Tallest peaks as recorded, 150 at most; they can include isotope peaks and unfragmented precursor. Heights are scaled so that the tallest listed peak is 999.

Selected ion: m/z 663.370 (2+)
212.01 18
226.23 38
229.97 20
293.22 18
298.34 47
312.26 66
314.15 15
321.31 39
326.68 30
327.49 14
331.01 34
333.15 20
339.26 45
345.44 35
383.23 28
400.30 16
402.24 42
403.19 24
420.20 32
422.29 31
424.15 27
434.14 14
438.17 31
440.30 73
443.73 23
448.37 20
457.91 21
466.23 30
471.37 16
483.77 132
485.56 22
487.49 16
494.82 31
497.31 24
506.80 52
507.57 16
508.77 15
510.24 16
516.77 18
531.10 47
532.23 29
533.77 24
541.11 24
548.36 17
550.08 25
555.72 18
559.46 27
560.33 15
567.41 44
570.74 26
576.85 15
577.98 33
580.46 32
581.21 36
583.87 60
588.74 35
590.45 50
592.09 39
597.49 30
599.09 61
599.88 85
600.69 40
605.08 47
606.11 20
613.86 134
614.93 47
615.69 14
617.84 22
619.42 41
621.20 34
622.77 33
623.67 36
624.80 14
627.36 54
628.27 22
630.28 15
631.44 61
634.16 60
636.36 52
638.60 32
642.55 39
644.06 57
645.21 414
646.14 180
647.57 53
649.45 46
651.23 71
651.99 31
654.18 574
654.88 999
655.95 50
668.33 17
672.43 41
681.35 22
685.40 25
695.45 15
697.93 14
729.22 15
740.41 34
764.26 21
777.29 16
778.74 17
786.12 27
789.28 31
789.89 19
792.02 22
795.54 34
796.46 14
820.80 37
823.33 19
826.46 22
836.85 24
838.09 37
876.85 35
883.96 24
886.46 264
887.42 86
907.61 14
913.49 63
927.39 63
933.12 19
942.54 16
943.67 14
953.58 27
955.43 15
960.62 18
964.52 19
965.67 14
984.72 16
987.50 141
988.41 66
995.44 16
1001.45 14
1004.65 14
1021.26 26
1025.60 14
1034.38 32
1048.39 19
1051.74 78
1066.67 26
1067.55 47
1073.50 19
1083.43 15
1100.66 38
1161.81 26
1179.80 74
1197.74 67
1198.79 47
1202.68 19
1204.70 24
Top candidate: KPLTPEEEAAIK
Confidence in the match: firm
Other candidates: n/a
Chemical formula: C59H100N14O20 | Monoisotopic mass: 1324.7238 Da | Taxon: Ceratopteris richardii | Measured neutral mass: 1324.725 Da | Stretches of unproven order: P5-E8, A9-K12
Labelled peaks:
654.18: precursor-18(2+)
886.46: y8
987.50: y9
887.42: y8 M+1
440.30: b4
1197.74: y11
988.41: y9 M+1
1198.79: y11 M+1
649.45: b6-17
339.26: b3
402.24: y4
321.31: b3-18
226.23: b2
1100.66: y10
422.29: b4-18

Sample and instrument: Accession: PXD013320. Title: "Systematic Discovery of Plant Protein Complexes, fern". Sampled organism(s): Ceratopteris richardii. Conditions of this sample: run type: fraction series; material: frond extract; extract: native extract, size exclusion chromatography. Digest: trypsin. Spectra from Orbitrap Fusion. Fragment tolerance: 0.5 m/z.